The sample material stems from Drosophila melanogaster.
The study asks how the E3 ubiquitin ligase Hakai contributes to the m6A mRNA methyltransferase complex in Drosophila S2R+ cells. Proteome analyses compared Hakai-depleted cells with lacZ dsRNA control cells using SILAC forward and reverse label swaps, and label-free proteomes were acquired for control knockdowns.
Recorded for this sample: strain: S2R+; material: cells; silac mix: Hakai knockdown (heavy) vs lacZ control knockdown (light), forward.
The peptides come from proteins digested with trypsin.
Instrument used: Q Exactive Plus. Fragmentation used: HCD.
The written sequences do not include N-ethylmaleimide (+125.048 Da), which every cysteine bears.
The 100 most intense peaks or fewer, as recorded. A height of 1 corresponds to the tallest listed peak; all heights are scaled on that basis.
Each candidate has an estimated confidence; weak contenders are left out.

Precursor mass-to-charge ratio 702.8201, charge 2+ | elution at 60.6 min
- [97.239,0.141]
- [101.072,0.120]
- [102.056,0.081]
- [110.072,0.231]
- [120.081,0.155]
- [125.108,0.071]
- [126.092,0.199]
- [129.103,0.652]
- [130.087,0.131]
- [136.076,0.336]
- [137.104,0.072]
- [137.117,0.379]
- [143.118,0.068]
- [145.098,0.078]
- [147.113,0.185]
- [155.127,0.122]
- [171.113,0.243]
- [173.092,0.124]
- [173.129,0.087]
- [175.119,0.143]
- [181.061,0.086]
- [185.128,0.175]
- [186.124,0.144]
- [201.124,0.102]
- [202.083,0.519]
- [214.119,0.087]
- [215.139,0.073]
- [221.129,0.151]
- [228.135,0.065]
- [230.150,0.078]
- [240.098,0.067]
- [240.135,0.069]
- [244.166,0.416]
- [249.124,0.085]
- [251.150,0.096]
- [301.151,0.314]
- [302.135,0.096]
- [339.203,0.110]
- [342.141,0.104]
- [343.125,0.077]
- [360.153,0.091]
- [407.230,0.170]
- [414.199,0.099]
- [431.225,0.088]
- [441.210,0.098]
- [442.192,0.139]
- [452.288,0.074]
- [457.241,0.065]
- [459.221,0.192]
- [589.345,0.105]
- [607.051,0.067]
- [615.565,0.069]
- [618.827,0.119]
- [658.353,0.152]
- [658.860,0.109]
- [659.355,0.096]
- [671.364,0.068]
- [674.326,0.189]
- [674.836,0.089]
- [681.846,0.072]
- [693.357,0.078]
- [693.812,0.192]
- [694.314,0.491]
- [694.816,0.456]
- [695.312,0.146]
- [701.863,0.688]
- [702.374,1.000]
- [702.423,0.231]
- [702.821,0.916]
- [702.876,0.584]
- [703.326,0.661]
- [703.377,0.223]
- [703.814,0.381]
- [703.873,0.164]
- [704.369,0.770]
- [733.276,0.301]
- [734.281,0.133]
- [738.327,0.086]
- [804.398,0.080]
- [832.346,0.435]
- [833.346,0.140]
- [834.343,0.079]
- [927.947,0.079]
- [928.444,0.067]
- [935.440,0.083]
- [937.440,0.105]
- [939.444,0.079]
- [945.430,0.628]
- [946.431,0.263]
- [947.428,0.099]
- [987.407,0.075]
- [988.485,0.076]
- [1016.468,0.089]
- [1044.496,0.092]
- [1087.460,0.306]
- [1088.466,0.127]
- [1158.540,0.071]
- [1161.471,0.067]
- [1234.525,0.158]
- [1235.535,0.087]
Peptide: (ac)-KFGYESEDYPK
Chance of being right: 85%
Also possible: n/a
Formula: C65H89N13O22
Calculated mass: 1403.6245 Da
Mass error: +0.8 ppm
Intensity explained: 28%
Bonds covered: 7 of 10
Neutral mass: 1403.626 Da
Order not fixed by the main ion series: G3-E5, S6-E7
Fragment annotation:
102.056  imm(E)
120.081  imm(F)
129.103  y1-18
130.087  y1-17
136.076  imm(Y)
143.118  a1
147.113  y1
171.113  b1
244.166  y2
301.151  b2-17
407.230  y3
442.192  b7^2
693.812  p-18^2
702.821  p^2
703.326  p^2 M+1
738.327  y6
1087.460  y9
1088.466  y9 M+1
1161.471  b9
1234.525  y10
1235.535  y10 M+1